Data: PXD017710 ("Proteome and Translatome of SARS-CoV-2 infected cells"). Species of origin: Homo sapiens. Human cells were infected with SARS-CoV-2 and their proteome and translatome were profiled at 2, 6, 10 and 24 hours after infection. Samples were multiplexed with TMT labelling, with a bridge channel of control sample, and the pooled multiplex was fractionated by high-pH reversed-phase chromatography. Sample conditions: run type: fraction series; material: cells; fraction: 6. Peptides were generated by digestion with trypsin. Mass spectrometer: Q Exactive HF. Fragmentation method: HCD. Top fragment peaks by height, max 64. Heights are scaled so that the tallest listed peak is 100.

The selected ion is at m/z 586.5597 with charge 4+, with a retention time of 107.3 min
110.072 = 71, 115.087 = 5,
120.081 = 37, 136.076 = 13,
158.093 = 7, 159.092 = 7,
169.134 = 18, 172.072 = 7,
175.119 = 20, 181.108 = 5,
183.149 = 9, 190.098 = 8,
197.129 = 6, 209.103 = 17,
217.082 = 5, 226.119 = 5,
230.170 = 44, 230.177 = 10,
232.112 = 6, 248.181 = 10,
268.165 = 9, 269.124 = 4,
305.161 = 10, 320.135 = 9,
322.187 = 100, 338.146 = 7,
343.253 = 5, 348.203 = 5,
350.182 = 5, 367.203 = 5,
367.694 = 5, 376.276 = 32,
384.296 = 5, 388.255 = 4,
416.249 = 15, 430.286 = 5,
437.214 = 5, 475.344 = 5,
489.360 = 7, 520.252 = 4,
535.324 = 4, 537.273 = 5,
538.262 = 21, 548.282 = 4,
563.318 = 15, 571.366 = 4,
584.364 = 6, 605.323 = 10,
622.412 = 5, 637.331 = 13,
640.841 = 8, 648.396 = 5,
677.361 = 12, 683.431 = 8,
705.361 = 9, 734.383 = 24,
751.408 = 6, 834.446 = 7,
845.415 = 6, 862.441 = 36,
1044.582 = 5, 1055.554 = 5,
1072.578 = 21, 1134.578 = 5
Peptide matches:
1) [TMT6plex]-WFNGQPIHAELSPVTDFR, almost certain
Modified residues: a TMT 6/10/11-plex tag on the N-terminus | Calculated monoisotopic mass: 2342.2011 Da | Matched intensity: 77% | Cleavages seen: 15 of 17 | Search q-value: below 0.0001 | Stretches of unproven order: P6-I7, L11-S12
Peak identities: 175.119: y1+ | 322.187: y2+ | 437.214: y3+ | 538.262: y4+ | 637.331: y5+ | 367.694: y6++ | 1134.578: y10+ | 416.249: b1+ | 563.318: b2+ | 677.361: b3+ | 734.383: b4+ | 862.441: b5+ | 1072.578: b7+ | 605.323: b8++ | 640.841: b9++ | 705.361: b10++ | 158.093: y1-NH3+ | 305.161: y2-NH3+ | 520.252: y4-H2O+ | 845.415: b5-NH3+ | 1055.554: b7-NH3+ | 388.255: a1+ | 535.324: a2+ | 834.446: a5+ | 1044.582: a7+ | 169.134: internal-PV-CO | 172.072: internal-NG | 181.108: internal-HA-CO | 197.129: internal-PV | 209.103: internal-HA | 217.082: internal-TD | 226.119: internal-QP | 320.135: internal-HAE-H2O | 338.146: internal-HAE | 348.203: internal-PIH | 548.282: internal-PIHAE | 110.072: imm. H | 120.081: imm. F | 159.092: imm. W | 230.170: tag ion